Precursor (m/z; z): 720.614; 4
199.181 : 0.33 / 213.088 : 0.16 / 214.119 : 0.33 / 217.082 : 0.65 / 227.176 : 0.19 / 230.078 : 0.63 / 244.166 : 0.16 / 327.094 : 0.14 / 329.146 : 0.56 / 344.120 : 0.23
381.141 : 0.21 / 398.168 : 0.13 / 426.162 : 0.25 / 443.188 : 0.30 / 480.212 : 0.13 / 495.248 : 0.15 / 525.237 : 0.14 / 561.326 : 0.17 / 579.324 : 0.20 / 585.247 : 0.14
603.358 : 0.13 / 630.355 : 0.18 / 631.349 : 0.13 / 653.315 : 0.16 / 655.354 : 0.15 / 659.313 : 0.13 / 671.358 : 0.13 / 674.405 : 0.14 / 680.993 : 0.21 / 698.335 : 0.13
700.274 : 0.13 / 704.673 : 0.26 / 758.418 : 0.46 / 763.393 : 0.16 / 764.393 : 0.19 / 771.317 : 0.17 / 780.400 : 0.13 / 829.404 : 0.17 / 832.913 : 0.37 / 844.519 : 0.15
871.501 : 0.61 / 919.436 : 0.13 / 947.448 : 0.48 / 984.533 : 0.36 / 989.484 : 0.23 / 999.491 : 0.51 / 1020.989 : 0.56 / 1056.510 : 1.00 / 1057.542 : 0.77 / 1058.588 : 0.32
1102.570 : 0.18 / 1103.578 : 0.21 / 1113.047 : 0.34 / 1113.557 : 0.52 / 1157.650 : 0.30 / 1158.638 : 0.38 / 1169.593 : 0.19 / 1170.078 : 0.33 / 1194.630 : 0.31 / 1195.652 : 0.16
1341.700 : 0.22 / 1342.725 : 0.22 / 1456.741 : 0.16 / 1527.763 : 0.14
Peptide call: VNDNVLIAFGGDHADFHWLQNVIER
Est. probability: 0.99
Also possible: none in contention
Modified residues: none
Share of listed intensity explained: 54%
Cleavages seen: 16 of 24
Neutral mass: 2878.427 Da
Order not fixed by the main ion series: V1-N2, G10-D12, H17-W18, N21-R25
Labelled peaks:
int(LI-CO)	199.181
b2	214.119
int(LI)	227.176
int(ND)	230.078
b3	329.146
int(NDN)	344.120
b4-NH3	426.162
b4	443.188
b5-NH3	525.237
y5	630.355
b6	655.354
y10++	671.358
y17+++	680.993
y18+++	704.673
y6	758.418
y12++	764.393
y13++	832.913
y7	871.501
y16++	947.448
y17++	1020.989
y18++	1056.510
y19++	1113.047
y19++ iso1	1113.557
y20++	1169.593
y9	1194.630
y10	1341.700
y11	1456.741
y12	1527.763

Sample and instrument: The protein sample was treated with trypsin for digestion. Tandem mass spectra were obtained by HCD.